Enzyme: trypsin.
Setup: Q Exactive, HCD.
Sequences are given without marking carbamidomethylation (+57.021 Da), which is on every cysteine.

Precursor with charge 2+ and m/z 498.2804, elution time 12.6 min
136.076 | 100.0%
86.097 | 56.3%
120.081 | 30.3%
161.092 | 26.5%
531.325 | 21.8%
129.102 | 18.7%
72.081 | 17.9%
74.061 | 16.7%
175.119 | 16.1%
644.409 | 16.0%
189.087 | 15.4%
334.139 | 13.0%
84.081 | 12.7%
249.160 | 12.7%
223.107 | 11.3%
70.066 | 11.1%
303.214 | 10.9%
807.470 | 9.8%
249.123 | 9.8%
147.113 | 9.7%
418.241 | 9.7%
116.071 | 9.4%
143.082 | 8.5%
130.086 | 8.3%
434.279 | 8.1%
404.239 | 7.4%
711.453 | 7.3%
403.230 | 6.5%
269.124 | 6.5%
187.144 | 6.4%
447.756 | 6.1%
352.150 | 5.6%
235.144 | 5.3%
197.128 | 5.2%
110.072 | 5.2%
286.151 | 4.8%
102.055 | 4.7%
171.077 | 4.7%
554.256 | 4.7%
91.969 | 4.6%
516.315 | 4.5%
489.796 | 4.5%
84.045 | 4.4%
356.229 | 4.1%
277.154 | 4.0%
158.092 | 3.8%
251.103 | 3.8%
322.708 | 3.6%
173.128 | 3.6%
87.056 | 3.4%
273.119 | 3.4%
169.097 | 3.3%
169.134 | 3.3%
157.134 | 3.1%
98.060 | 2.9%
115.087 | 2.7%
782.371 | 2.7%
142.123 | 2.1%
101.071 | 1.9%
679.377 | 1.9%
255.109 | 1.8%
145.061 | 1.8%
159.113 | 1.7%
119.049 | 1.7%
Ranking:
  TSYLLDRK (near certain)
PTMs: none
Formula: C44H74N12O14
Calculated mass: 994.5447 Da
Matched intensity: 63%
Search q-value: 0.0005
Order not shown by the fragments: none
Annotated peaks: y1 at 147.113, y2 at 303.214, y3 at 418.241, y4 at 531.325, y5 at 644.409, y5(2+) at 322.708, y6 at 807.470, y6(2+) at 404.239, y7(2+) at 447.756, b2 at 189.087, b3 at 352.150, y1-H2O at 129.102, y1-NH3 at 130.086, b2-H2O at 171.077, b3-H2O at 334.139, a1 at 74.061, a2 at 161.092, int(SY-CO) at 223.107, int(YL-CO) at 249.160, int(SY) at 251.103, int(YL) at 277.154, imm K-NH3 at 84.081, imm L/I at 86.097, imm Y at 136.076